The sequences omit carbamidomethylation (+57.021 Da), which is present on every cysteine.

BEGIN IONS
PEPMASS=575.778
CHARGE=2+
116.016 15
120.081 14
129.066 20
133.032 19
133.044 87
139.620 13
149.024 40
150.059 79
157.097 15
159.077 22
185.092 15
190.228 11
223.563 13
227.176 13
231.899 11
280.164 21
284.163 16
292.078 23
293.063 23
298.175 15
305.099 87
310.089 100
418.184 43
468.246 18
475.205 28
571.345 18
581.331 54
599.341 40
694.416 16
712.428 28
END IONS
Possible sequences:
* SPVTTLLECM, probability 0.99
Elemental formula: C48H83N11O17S2
Calculated monoisotopic mass: 1149.5410 Da
Matched intensity: 61%
Bond coverage: 6 of 9
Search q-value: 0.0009
Taxon: Homo sapiens
Precursor neutral mass: 1149.541 Da
Labelled peaks:
- y1+, 150.059
- y2+, 310.089
- b2+, 185.092
- b3+, 284.163
- b6+, 599.341
- b7+, 712.428
- y2-H2O+, 292.078
- b5-H2O+, 468.246
- b6-H2O+, 581.331
- b7-H2O+, 694.416
- a2+, 157.097
- a6+, 571.345
- internal LL, 227.176
- internal PVT-H2O, 280.164
- internal PVT, 298.175
- Imm-C(cam), 133.044

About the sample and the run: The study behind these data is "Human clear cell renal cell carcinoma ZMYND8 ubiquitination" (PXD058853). In terms of species, the sample is from Homo sapiens. The study asks how the ubiquitin ligase adaptor SPOP modifies ZMYND8 in clear cell renal cell carcinoma and drives mTOR inhibitor resistance. For this dataset, tagged ZMYND8 was co-expressed with ubiquitin and SPOP in 293T cells and immunopurified (anti-HA or anti-Flag) to map ubiquitination sites. Conditions of this sample: strain: HEK293T; material: cell lysate immunoprecipitate; genotype: overexpression of tagged ZMYND8, ubiquitin and SPOP. Proteins were proteolysed with trypsin. The peptides were measured on LTQ Orbitrap Elite. The software merged each recognised isotope cluster into one peak at charge 1.